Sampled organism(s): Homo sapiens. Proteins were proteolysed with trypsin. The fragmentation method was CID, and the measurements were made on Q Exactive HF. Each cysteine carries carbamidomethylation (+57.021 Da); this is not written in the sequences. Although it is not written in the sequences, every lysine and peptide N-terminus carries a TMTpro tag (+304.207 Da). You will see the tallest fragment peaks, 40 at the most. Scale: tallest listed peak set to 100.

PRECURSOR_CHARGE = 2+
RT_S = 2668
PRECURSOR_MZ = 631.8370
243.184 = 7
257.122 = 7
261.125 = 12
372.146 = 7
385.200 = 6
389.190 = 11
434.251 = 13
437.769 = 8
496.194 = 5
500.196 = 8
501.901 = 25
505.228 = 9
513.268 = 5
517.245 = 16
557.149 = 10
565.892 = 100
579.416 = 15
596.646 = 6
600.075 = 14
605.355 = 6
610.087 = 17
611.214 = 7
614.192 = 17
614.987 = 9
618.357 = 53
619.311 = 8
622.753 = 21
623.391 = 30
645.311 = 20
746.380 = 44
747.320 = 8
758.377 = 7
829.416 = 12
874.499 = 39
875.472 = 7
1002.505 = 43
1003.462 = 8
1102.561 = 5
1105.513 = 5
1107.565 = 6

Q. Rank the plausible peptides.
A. EAIQQQQN [0.99]

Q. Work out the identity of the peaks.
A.
618.357: b3
874.499: b5
645.311: y5
517.245: y4
434.251: b1
829.416: y7
261.125: y2
389.190: y3
500.196: y4-NH3
758.377: y6
372.146: y3-NH3